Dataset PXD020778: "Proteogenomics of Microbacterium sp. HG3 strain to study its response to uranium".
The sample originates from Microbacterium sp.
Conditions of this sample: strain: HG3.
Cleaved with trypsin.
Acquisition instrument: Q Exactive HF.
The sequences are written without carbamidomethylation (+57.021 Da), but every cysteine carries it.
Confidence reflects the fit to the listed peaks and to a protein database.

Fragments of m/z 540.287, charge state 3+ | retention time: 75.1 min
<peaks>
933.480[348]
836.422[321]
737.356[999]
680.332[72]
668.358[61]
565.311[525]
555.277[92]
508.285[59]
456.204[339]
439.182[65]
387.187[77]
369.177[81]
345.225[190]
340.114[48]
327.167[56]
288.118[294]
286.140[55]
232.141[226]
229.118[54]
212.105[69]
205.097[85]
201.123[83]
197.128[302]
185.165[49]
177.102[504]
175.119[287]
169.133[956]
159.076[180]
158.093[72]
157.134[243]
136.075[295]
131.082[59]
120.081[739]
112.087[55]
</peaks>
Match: TGEVLSVPVGDGYLGR 99%
Modified residues: none
Elemental formula: C71H115N19O24
Explained intensity: 71%
Bonds covered: 12 of 15
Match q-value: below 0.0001
From protein: F0F1 ATP synthase subunit alpha (atpA, A0ACD4B1R8)
Position in protein: 95-110
Neutral mass: 1617.839 Da
Peak identities: 112.087: imm. R-NH3; 131.082: a(2); 136.075: imm. Y; 158.093: y(1)-NH3; 159.076: b(2); 169.133: int(VP-CO); 175.119: y(1); 197.128: int(VP); 201.123: int(LS); 229.118: int(EV); 232.141: y(2); 286.140: int(GEV); 288.118: b(3); 345.225: y(3); 369.177: y(7)²⁺; 387.187: b(4); 508.285: y(4); 565.311: y(5); 668.358: b(7)-H2O; 680.332: y(6); 737.356: y(7); 836.422: y(8); 933.480: y(9)